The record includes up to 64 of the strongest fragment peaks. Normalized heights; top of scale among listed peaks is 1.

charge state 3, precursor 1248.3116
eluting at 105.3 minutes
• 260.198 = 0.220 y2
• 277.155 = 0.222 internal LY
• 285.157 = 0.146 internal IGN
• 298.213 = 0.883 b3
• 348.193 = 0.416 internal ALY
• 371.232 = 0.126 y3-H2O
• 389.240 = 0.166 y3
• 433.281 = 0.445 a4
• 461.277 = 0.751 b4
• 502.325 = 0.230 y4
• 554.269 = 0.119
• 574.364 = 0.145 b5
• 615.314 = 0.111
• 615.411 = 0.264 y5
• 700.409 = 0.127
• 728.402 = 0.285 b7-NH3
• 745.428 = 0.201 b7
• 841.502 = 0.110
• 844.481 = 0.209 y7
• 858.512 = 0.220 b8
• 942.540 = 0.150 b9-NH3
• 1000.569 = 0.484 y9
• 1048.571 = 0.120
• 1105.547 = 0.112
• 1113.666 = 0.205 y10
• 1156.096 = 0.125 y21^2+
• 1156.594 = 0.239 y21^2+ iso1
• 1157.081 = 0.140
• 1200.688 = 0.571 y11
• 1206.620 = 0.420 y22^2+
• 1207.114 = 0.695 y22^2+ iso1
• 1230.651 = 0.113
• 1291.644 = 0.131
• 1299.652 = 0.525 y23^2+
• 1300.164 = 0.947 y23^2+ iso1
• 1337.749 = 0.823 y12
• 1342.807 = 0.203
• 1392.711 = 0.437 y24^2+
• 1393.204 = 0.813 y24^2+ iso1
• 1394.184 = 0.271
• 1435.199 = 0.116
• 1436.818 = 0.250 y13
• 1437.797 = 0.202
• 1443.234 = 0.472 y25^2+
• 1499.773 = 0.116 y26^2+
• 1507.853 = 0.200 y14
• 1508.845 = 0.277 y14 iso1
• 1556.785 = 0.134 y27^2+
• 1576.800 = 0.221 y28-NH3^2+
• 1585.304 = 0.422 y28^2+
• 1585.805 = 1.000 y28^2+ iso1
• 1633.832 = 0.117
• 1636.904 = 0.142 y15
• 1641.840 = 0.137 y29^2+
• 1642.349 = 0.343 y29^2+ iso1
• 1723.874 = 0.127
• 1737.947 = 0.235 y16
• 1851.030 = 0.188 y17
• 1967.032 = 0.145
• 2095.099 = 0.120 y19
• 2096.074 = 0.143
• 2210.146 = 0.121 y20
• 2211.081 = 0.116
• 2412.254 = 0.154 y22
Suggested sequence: IALYIGNLTWWTTDEDLTEAVHSLGVNDILEIK
Chance of being right: 0.99
Formula: C171H264N40O54 | Precursor mass error: -0.3 ppm | Explained intensity: 86% | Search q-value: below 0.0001 | Species: Homo sapiens | Observed mass: 3741.913 Da | Stretches of unproven order: I1-L3, E15-D16, G25-V26, N27-D28, I32-K33

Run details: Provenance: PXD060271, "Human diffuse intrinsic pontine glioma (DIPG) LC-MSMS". The sample is from Homo sapiens. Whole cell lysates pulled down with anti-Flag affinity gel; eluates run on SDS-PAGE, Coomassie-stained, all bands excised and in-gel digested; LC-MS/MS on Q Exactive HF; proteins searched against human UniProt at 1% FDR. Enzyme: trypsin. Mass spectrometer Q Exactive HF, fragmentation HCD.